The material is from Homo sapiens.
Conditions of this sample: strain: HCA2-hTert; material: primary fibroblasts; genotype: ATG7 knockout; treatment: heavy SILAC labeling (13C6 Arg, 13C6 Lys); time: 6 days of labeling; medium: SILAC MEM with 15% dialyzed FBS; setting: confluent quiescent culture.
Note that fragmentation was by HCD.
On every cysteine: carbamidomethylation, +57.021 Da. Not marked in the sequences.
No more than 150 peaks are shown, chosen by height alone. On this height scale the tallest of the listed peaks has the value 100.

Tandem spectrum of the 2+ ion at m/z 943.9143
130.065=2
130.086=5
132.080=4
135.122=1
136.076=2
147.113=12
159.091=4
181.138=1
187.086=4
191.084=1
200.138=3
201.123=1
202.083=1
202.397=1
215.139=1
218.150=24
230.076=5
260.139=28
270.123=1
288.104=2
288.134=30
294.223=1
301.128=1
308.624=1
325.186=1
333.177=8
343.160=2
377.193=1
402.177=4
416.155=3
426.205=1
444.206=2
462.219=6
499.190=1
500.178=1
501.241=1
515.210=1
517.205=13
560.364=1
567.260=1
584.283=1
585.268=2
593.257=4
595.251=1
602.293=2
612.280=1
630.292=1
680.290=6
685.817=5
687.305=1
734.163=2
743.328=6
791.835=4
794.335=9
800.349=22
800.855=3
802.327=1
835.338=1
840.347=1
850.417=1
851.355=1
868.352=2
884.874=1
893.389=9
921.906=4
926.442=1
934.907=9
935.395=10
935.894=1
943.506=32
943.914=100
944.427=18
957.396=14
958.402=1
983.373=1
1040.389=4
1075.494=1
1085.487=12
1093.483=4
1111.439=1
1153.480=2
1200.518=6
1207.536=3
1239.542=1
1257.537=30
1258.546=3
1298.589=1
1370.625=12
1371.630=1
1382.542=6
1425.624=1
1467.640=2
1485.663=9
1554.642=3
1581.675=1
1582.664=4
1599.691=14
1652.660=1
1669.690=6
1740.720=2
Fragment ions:
- y1-NH3, 130.09
- Imm-Y, 136.08
- y1, 147.11
- Imm-W, 159.09
- y2-H2O, 200.14
- y2-NH3, 201.12
- NS internal, 202.08
- y2, 218.15
- ND internal, 230.08
- a2, 260.14
- b2-H2O, 270.12
- b2, 288.13
- WN internal, 301.13
- y3, 333.18
- NDL internal, 343.16
- b3, 402.18
- WND internal, 416.16
- y4-H2O, 444.21
- y4, 462.22
- b4-H2O, 499.19
- b4-NH3, 500.18
- b4, 517.21
- y5, 593.26
- a5, 602.29
- b5-H2O, 612.28
- b5, 630.29
- y6, 680.29
- y12++, 685.82
- b6, 687.31
- y13++, 743.33
- y14-NH3++, 791.84
- y7, 794.34
- y14++, 800.35
- y14++ isotope, 800.86
- b7, 802.33
- b14++, 835.34
- y15-NH3++, 884.87
- y15++, 893.39
- precursor-H2O++, 934.91
- precursor-NH3++, 935.40
- precursor-NH3++ isotope, 935.89
- precursor++, 943.91
- y8, 957.40
- y8 isotope, 958.40
- b9-H2O, 1075.49
- y9, 1085.49
- b9, 1093.48
- y10, 1200.52
- b10, 1207.54
- y11-H2O, 1239.54
- y11, 1257.54
- y11 isotope, 1258.55
- y12, 1370.63
- y12 isotope, 1371.63
- y13-H2O, 1467.64
- y13, 1485.66
- b13, 1554.64
- y14-H2O, 1581.68
- y14-NH3, 1582.66
- y14, 1599.69
- b14-NH3, 1652.66
- b14, 1669.69
- b15, 1740.72
Suggested sequence: TWNDLGDKYNSMEDAK [99%]
Mods: none
Monoisotopic mass: 1885.8152 Da
Precursor error: -0.6 ppm
Intensity explained: 82%
Cleavages seen: 15 of 15
Protein: Thioredoxin domain-containing protein 5 (TXNDC5, Q8NBS9)
Taxon: Homo sapiens
Residues the ladder does not order: none